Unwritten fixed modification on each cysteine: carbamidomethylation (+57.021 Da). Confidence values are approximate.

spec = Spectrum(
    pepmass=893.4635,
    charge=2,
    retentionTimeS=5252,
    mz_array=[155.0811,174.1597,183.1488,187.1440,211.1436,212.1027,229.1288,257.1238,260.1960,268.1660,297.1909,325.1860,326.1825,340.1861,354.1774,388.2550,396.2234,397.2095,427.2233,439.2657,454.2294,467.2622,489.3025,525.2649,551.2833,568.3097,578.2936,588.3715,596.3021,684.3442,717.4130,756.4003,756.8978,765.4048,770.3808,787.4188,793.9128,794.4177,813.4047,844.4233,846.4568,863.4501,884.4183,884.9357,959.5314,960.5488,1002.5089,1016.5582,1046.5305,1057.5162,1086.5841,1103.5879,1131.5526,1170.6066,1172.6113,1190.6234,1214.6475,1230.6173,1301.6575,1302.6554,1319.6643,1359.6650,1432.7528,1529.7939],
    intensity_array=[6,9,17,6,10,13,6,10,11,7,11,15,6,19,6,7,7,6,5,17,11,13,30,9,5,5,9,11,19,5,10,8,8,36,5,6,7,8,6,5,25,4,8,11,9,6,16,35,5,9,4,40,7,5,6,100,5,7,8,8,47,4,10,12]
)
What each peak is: 260.1960 y(2); 388.2550 y(3); 489.3025 y(4); 588.3715 y(5); 717.4130 y(6); 846.4568 y(7); 959.5314 y(8); 1016.5582 y(9); 1103.5879 y(10); 1190.6234 y(11); 1319.6643 y(12); 1432.7528 y(13); 1529.7939 y(14); 765.4048 y(14)(2+); 793.9128 y(15)(2+); 257.1238 b(4); 354.1774 b(5); 467.2622 b(6); 596.3021 b(7); 1172.6113 y(11)-H2O; 1301.6575 y(12)-H2O; 1302.6554 y(12)-NH3; 756.4003 y(14)-H2O(2+); 756.8978 y(14)-NH3(2+); 578.2936 b(7)-H2O; 229.1288 a(4); 326.1825 a(5); 439.2657 a(6); 568.3097 a(7); 155.0811 internal GP; 183.1488 internal PL-CO; 211.1436 internal PL; 212.1027 internal GGP; 268.1660 internal GPL; 325.1860 internal GGPL; 340.1861 internal PLE; 397.2095 internal GPLE; 794.4177 y(15)(2+) M+1
Top hit: AAGGPLESSGIEEVTQLK
Match confidence: 0.99
Runners-up: none
Theoretical neutral mass: 1784.9156 Da
Precursor mass error: -1.8 ppm
Backbone bonds with an ion: 14 of 17
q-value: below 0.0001
Measured neutral mass: 1784.912 Da
Residues whose order the peaks leave open: A1-G3, L17-K18
Looks chimeric with: TITLEVEPSDTIENVK, charge 2, m/z 894.46; its peaks: 1002.5089 y(9); 1131.5526 y(10); 1230.6173 y(11); 1359.6650 y(12)

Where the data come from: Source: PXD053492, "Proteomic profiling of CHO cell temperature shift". Origin (species): Cricetulus griseus. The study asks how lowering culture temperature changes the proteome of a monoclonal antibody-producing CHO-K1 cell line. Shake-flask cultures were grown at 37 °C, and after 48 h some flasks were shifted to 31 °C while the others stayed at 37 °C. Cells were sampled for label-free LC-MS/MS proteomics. Recorded for this sample: strain: CHO-K1 (monoclonal antibody producing); material: cells; medium: SFM-II; treatment: temperature shift to 31 °C. Digest: trypsin. Spectra from Orbitrap Eclipse, fragmentation method HCD.